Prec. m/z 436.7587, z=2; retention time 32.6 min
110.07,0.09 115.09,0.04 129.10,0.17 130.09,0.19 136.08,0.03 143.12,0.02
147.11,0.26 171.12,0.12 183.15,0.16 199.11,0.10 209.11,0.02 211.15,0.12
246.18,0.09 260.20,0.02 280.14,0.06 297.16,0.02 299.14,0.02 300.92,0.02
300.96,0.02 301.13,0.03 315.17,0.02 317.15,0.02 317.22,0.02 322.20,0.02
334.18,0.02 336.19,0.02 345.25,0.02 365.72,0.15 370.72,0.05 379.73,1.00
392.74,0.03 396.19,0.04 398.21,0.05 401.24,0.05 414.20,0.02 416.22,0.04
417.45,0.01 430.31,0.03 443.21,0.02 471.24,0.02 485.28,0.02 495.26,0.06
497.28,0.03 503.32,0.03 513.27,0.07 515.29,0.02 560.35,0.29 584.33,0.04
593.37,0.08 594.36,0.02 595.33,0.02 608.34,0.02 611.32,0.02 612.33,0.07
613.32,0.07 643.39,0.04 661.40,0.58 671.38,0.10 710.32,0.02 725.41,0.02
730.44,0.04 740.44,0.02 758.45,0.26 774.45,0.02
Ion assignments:
- 147.11: y1
- 260.20: y2
- 317.22: y3
- 430.31: y4
- 593.37: y5
- 730.44: y6
- 365.72: y6(2+)
- 401.24: y7(2+)
- 280.14: b3
- 443.21: b4
- 613.32: b6
- 129.10: y1-H2O
- 130.09: y1-NH3
- 115.09: a2
- 334.18: int(YLG)
- 471.24: int(HYLG)
- 110.07: Imm-H
- 136.08: Imm-Y
First choice: AAHYLGIK [99%]
Molecular formula: C41H65N11O10
Monoisotopic mass: 871.4916 Da
Measured neutral mass: 871.503 Da

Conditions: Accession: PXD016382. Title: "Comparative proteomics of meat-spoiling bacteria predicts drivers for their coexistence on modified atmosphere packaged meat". Experimental condition: material: bacterial cells; medium: meat simulation medium; time: exponential growth phase. For digestion, trypsin was used. MS instrument: Q Exactive HF-X | fragmentation: HCD.